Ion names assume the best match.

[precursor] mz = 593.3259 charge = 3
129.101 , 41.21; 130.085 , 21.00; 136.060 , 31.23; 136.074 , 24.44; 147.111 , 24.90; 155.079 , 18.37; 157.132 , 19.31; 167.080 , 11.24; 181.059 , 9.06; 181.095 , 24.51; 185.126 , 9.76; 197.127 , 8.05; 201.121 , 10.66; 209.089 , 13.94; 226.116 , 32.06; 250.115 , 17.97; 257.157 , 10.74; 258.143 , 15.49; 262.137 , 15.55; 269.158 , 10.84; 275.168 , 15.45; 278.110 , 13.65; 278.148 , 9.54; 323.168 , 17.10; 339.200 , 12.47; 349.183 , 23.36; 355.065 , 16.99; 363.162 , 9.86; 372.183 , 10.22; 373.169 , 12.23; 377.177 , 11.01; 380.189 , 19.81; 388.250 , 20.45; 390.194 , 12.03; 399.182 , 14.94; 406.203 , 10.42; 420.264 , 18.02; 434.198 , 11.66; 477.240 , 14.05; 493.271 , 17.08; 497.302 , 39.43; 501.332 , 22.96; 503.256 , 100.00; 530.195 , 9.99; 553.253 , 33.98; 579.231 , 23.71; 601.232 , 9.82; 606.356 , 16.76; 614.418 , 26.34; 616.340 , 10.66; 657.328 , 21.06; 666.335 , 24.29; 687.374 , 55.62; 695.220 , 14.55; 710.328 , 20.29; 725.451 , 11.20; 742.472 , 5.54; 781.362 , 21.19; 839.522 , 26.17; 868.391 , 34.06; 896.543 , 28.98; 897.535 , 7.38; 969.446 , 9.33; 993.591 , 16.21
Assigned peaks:
129.101  y1-H2O
130.085  y1-NH3
147.111  y1
157.132  a2
185.126  b2
226.116  int PGA
257.157  y2-H2O
258.143  y2-NH3
275.168  y2
323.168  int PPGA
339.200  int PQI
380.189  int PGPQ
388.250  y3
420.264  y7++
477.240  int PPGAPG
493.271  int PGPQI
497.302  y9++
501.332  y4
530.195  int PT[Phospho]PPG
601.232  int PT[Phospho]PPGA
606.356  int PGPQII
614.418  y5
616.340  b7-H3PO4
687.374  b8-H3PO4
725.451  y6-NH3
742.472  y6
839.522  y7
896.543  y8
993.591  y9
Best hit: ALPT[Phospho]PPGAPGPQIILQK [99%]
Modified residues: phosphorylation on T4
Elemental formula: C79H133N20O24P
Theoretical neutral mass: 1776.9539 Da
Precursor mass error: +1.1 ppm
Backbone bonds with an ion: 10 of 16
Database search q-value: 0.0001
Order not shown by the fragments: A1-L2, P3-A8

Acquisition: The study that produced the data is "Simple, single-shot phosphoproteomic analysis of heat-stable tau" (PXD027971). Species in the dataset: Macaca mulatta and Rattus norvegicus. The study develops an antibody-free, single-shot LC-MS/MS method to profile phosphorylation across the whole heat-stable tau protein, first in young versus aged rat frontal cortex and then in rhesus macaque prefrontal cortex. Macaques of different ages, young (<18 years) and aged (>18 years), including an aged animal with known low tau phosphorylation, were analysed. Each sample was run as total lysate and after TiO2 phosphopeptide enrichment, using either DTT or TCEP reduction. Digestion enzyme: trypsin. Measurements were performed with Q Exactive as the instrument.